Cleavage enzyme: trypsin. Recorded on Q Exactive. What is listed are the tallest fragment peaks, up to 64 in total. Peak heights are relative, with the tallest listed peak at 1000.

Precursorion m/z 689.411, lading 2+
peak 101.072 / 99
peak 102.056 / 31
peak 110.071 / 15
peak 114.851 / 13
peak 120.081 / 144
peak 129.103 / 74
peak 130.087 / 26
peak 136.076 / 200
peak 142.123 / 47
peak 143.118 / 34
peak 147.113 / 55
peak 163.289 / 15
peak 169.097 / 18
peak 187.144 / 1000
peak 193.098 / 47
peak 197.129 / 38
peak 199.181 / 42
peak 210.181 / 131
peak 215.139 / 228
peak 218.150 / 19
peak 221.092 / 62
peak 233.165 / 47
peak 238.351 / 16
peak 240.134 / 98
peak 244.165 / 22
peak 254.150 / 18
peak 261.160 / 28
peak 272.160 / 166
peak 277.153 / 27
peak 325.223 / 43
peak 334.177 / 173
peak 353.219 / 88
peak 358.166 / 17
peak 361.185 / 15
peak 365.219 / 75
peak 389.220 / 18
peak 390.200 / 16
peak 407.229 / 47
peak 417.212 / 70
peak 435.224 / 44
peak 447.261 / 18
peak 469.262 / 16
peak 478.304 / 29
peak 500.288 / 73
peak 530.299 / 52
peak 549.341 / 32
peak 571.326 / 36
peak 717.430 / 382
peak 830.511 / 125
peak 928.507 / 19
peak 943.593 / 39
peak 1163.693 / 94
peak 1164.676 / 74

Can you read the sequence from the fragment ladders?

Precursor neutral mass is 1376.807 Da (m/z 689.411, charge state 2+).

The y ions, taken from the C-terminus, build up from water plus a proton (19.018):
y1 147.113: +128.095 = K
y2 218.150: +71.037 = A
y3 365.219: +147.069 = F
y4 478.304: +113.085 = L/I
y5 549.341: +71.037 = A
y7 717.430: +168.089 = a gap consistent with A + P
y8 830.511: +113.081 = L/I
y9 943.593: +113.082 = L/I
y11 1163.693: +220.100 = a gap consistent with G + Y
Gap from the last y ion to MH+: 214.12 = a gap consistent with L/I + T

b ladder (N-terminus first), start = proton (1.007):
b2 215.139: +214.132 = a gap consistent with L/I + T
b3 272.160: +57.021 = G
b4 435.224: +163.064 = Y

Partial sequence: (214.132 Da)GYLL(168.089 Da)ALFAK. L stands for leucine or isoleucine, which have the same mass.

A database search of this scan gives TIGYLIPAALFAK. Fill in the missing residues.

The gap of 214.132 is TI, calculated 214.132.
The gap of 168.089 is PA, calculated 168.090.
Its calculated mass is 1376.807 Da, and the precursor gives 1376.807.

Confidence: very strong, 99%
Fragment matches:
  120.081 imm. F
  129.103 y(1)-H2O
  130.087 y(1)-NH3
  136.076 imm. Y
  147.113 y(1)
  169.097 int. PA
  187.144 a(2)
  193.098 int. GY-CO
  197.129 b(2)-H2O
  215.139 b(2)
  218.150 y(2)
  221.092 int. GY
  233.165 int. LF-CO
  240.134 int. PAA
  244.165 a(3)
  254.150 b(3)-H2O
  261.160 int. LF
  272.160 b(3)
  277.153 int. YL
  334.177 int. IGY
  353.219 int. IPAA
  365.219 y(3)
  407.229 a(4)
  417.212 b(4)-H2O
  435.224 b(4)
  447.261 int. IGYL
  478.304 y(4)
  500.288 int. PAALF
  530.299 b(5)-H2O
  549.341 y(5)
  571.326 int. PAALFA
  717.430 y(7)
  830.511 y(8)
  943.593 y(9)
  1163.693 y(11)